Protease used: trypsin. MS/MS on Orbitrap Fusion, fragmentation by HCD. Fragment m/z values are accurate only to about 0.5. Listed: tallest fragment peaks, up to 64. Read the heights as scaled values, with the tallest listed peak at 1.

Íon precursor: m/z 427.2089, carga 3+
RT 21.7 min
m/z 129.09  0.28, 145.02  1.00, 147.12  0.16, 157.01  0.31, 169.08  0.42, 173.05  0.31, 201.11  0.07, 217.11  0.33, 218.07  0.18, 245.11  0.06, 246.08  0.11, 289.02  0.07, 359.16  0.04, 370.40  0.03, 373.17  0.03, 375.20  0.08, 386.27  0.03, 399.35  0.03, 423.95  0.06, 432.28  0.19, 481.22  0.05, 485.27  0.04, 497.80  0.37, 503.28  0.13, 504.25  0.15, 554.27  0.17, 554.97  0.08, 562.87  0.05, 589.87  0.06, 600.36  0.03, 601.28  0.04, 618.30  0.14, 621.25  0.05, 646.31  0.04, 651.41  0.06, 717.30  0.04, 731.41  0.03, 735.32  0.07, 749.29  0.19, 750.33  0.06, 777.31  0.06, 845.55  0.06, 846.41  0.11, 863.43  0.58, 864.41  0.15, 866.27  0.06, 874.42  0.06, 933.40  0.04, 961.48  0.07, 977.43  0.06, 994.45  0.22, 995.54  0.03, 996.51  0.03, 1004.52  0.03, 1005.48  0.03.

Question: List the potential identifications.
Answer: TALMNMDREAK
How sure: confident
Close rivals: nothing close

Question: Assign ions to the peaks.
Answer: 147.12 -> y1 +K; 503.28 -> y4 +REA; 618.30 -> y5 +D; 749.29 -> y6 +M; 375.20 -> y6++; 863.43 -> y7 +N; 432.28 -> y7++; 994.45 -> y8 +M; 497.80 -> y8++; 554.27 -> y9++ +L; 589.87 -> y10++ +A; 173.05 -> b2 +TA; 777.31 -> b7; 933.40 -> b8 +R; 129.09 -> y1-H2O; 485.27 -> y4-H2O; 601.28 -> y5-NH3; 846.41 -> y7-NH3; 977.43 -> y8-NH3; 145.02 -> a2; 750.33 -> y6 isotope; 864.41 -> y7 isotope; 995.54 -> y8 isotope

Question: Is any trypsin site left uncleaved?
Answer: 1, located after R8.

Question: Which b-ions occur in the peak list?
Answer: b2, b7 and b8.

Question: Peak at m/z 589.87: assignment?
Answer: It is y10++ at m/z 589.87: the last 10 residues (ALMNMDREAK), charge 2+.

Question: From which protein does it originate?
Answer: Cadherin-20 (Cdh20, Q9Z0M3), residues 225 to 235.